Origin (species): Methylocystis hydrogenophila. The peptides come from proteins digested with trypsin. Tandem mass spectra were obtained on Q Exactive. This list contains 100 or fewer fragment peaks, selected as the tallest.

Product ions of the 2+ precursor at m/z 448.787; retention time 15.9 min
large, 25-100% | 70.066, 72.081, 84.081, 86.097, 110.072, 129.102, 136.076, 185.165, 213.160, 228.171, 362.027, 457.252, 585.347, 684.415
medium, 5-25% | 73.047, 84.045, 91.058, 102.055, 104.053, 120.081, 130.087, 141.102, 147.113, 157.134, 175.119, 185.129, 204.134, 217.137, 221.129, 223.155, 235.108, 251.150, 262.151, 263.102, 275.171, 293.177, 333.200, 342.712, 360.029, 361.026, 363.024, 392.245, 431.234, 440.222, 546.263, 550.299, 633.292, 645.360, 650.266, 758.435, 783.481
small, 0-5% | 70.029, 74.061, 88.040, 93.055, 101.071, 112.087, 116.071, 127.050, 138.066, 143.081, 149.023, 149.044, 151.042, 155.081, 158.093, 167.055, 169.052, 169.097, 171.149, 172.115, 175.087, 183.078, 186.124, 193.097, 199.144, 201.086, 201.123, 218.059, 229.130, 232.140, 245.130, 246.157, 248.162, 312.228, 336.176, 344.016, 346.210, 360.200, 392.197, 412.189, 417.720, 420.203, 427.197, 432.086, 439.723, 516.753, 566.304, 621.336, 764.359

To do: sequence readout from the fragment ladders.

The neutral mass is 895.559 Da for the 2+ precursor at m/z 448.787.

With water plus a proton (19.018) as the starting point, the y ladder from the C-terminus reads:
y1 175.119: +156.101 = R
y3 360.200: +185.081 = a gap that could be A + N, or G + Q
y4 457.252: +97.052 = P
y5 585.347: +128.095 = K
y6 684.415: +99.068 = V
y7 783.481: +99.066 = V
Beyond the last y ion, up to the whole peptide (MH+): 113.09 = L/I

b ladder, starting at 1.007 for a proton, read from the N-terminus:
b2 213.160: +212.153 = a gap that could be L/I + V
b3 312.228: +99.068 = V

Partial sequence: LVVKP[185.081 Da]R. Each L may be isoleucine.

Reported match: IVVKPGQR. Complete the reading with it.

The gap of 185.081 is GQ, calculated 185.080.
Whole peptide: calculated 895.560 Da, measured 895.559.

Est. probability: 99%
Peak identities: 70.07 (immonium P) | 72.08 (immonium V) | 84.05 (immonium Q-NH3) | 84.08 (immonium K-NH3) | 86.10 (immonium L/I) | 101.07 (immonium Q) | 112.09 (immonium R-NH3) | 155.08 (int(PG)) | 158.09 (y1-NH3) | 171.15 (int(VV-CO)) | 175.12 (y1) | 185.17 (a2) | 199.14 (int(VV)) | 213.16 (b2) | 228.17 (int(VK)) | 229.13 (y4²⁺) | 293.18 (y5²⁺) | 312.23 (b3) | 342.71 (y6²⁺) | 360.20 (y3) | 392.25 (y7²⁺) | 440.22 (y4-NH3) | 457.25 (y4) | 585.35 (y5) | 684.42 (y6) | 783.48 (y7)
Likely also present: HLAEVAAGK, 2+, precursor 448.25. Ions: 147.11 (y1) | 204.13 (y2) | 251.15 (b2) | 275.17 (y3) | 346.21 (y4) | 550.30 (b5) | 621.34 (b6) | 645.36 (y7)